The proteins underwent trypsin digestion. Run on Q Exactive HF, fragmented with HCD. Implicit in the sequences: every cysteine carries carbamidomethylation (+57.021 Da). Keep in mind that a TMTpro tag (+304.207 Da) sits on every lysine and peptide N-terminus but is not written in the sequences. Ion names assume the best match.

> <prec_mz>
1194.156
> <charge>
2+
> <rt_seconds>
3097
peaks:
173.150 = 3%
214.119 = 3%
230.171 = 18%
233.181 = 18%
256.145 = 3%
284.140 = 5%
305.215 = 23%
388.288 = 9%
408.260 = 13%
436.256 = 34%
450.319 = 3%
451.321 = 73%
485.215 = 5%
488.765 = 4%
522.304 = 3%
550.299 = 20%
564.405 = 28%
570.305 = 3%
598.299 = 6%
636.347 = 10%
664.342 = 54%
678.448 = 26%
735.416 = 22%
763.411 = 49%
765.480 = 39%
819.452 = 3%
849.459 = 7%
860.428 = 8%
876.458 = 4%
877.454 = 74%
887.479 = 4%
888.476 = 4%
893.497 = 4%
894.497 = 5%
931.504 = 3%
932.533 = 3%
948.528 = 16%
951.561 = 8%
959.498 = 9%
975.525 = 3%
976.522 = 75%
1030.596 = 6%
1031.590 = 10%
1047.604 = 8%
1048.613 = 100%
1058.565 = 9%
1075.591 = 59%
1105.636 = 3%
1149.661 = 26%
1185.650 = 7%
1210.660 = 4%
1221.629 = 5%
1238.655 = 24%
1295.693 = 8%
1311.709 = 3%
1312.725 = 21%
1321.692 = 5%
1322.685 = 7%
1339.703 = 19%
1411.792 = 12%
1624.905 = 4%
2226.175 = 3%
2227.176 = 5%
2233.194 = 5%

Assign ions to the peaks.
y1 +K (451.321) | y2 +L (564.405) | y3 +N (678.448) | y4 +S (765.480) | y5 +W (951.561) | y6 +P (1048.613) | y7 +T (1149.661) | y8 +Y (1312.725) | y9 +V (1411.792) | y11 +NV (1624.905) | b1 +M (436.256) | b2 +N (550.299) | b3 +N (664.342) | b4 +V (763.411) | b5 +N (877.454) | b6 +V (976.522) | b7 +V (1075.591) | b8 +Y (1238.655) | b9 +T (1339.703) | y6-H2O (1030.596) | y6-NH3 (1031.590) | y8-NH3 (1295.693) | b5-NH3 (860.428) | b6-NH3 (959.498) | b7-NH3 (1058.565) | b8-NH3 (1221.629) | b9-H2O (1321.692) | b9-NH3 (1322.685) | a1 (408.260) | a2 (522.304) | a3 (636.347) | a4 (735.416) | a5 (849.459) | a6 (948.528) | a8 (1210.660) | a9 (1311.709) | p-NH3^2 (1185.650) | internal NV (214.119) | internal PW-CO (256.145) | internal PW (284.140) | internal PWSN (485.215) | internal PWSNL (598.299) | whole tag (305.215)

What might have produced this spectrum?
1) MNNVNVVYTPWSNLK, 0.99

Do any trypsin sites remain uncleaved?
None.

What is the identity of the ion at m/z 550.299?
You are looking at b2 at m/z 550.299, which corresponds to the first 2 residues (MN), charge 1+.